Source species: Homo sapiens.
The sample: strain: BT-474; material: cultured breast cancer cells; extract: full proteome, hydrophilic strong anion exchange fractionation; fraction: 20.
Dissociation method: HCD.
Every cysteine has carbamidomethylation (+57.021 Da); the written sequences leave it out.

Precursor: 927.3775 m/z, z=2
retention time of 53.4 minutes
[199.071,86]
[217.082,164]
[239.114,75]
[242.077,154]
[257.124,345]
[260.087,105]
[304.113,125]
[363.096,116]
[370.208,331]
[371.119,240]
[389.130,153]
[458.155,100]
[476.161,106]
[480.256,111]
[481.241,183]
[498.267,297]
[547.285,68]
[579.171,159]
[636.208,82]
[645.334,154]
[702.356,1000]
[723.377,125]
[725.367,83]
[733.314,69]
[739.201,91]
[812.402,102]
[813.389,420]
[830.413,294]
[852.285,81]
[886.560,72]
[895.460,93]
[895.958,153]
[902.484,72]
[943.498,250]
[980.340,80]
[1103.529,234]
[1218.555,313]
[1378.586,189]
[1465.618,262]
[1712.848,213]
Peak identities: 257.124 = y2 +TH | 370.208 = y3 +L | 498.267 = y4 +Q | 645.334 = y5 +F | 702.356 = y6 +G | 830.413 = y7 +Q | 943.498 = y8 +L | 1103.529 = y9 +C | 1218.555 = y10 +D | 1378.586 = y11 +C | 1465.618 = y12 +S | 733.314 = y12++ | 260.087 = b2 +(carb)-ES | 389.130 = b3 +E | 476.161 = b4 +S | 239.114 = y2-H2O | 480.256 = y4-H2O | 481.241 = y4-NH3 | 812.402 = y7-H2O | 813.389 = y7-NH3 | 242.077 = b2-H2O | 371.119 = b3-H2O | 458.155 = b4-H2O | 199.071 = internal SE-H2O | 217.082 = internal SE | 304.113 = internal SES | 363.096 = internal SCD
Interpretation: (carb)-ESESCDCLQGFQLTH, 0.99
Mods: carbamylation on the N-terminus | Formula: C74H112N22O30S2 | Neutral mass: 1852.740 Da